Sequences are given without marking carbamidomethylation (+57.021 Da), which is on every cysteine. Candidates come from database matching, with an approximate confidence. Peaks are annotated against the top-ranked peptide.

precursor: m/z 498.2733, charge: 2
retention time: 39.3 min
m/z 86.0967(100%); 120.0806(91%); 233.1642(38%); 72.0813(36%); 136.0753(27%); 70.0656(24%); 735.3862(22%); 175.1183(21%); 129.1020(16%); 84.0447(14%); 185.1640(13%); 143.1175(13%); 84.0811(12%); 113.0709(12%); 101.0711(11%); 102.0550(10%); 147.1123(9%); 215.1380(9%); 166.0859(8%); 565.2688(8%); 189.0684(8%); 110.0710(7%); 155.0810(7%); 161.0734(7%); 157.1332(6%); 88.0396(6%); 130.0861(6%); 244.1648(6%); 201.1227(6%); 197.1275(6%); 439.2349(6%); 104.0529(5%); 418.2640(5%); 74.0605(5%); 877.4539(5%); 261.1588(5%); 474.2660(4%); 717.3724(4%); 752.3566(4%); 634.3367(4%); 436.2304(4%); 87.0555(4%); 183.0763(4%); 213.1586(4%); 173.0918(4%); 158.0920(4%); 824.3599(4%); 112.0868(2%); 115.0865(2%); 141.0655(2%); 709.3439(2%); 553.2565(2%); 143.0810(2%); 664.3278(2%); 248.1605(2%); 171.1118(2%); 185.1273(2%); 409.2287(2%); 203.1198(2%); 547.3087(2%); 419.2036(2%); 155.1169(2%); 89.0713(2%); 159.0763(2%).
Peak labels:
147.1123  y1 +K
418.2640  y4 +GTL
547.3087  y5 +E
634.3367  y6 +S
735.3862  y7 +T
261.1588  b2 +FL
129.1020  y1-H2O
130.0861  y1-NH3
201.1227  y4-NH3 2+
717.3724  y7-H2O
233.1642  a2
141.0655  int. GT-H2O
159.0763  int. GT
197.1275  int. LT-H2O
215.1380  int. LT
74.0605  immonium T
84.0447  immonium E-H2O
84.0811  immonium K-NH3
86.0967  immonium L/I
102.0550  immonium E
120.0806  immonium F
Shortlist:
1. FLTSEGTLK	high, 99%
Mods: none
Formula: C45H74N10O15
Precursor error: -1.5 ppm
Intensity explained: 55%
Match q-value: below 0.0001
Protein match: Orn/DAP/Arg decarboxylase 2 N-terminal domain-containing protein (PANT1444_LOCUS11595, A0A7S0HMQ3)
Species: Phaeocystis antarctica
Measured neutral mass: 994.532 Da

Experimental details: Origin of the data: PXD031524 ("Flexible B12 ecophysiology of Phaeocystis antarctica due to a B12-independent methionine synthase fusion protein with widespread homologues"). In terms of species, the sample is from Phaeocystis antarctica. Digestion protease: trypsin. The spectra were recorded on Q Exactive.